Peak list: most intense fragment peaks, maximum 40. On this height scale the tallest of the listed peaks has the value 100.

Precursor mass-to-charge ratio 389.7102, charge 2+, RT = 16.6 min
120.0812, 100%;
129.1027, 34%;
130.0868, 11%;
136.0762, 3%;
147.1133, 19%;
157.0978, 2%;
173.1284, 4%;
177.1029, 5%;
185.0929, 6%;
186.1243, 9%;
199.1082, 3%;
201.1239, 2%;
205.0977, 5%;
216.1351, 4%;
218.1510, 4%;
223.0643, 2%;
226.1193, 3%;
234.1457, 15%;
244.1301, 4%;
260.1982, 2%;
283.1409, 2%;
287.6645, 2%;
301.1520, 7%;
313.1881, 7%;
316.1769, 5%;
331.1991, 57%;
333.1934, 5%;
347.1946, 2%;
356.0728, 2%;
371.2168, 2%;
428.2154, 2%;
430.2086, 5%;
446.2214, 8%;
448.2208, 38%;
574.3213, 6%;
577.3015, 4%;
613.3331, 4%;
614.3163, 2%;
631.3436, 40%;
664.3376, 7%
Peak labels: 147.1133 = y1; 234.1457 = y2; 331.1991 = y3; 446.2214 = y4; 574.3213 = y5; 287.6645 = y5²⁺; 631.3436 = y6; 316.1769 = y6²⁺; 205.0977 = b2; 333.1934 = b3; 448.2208 = b4; 129.1027 = y1-H2O; 130.0868 = y1-NH3; 216.1351 = y2-H2O; 313.1881 = y3-H2O; 428.2154 = y4-H2O; 613.3331 = y6-H2O; 614.3163 = y6-NH3; 430.2086 = b4-H2O; 177.1029 = a2; 157.0978 = int PS-CO; 185.0929 = int PS; 186.1243 = int GK; 244.1301 = int KD; 301.1520 = int GKD; 120.0812 = imm F
Ranked matches: {"FGKDPSK": "99%"}
Chemical formula: C35H55N9O11 | Mass error: +4.8 ppm | Bonds covered: 6 of 6 | From protein: Import motor subunit, mitochondrial (SSC1, P0CS90) | Residues: 380-386

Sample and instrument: The sample was prepared from Saccharomyces cerevisiae. Sample conditions: material: mitochondria; genotype: wild type; method: Orbitrap Exploris 480, DDA positive mode. Enzyme used for proteolysis: trypsin. The experiment used HCD for fragmentation.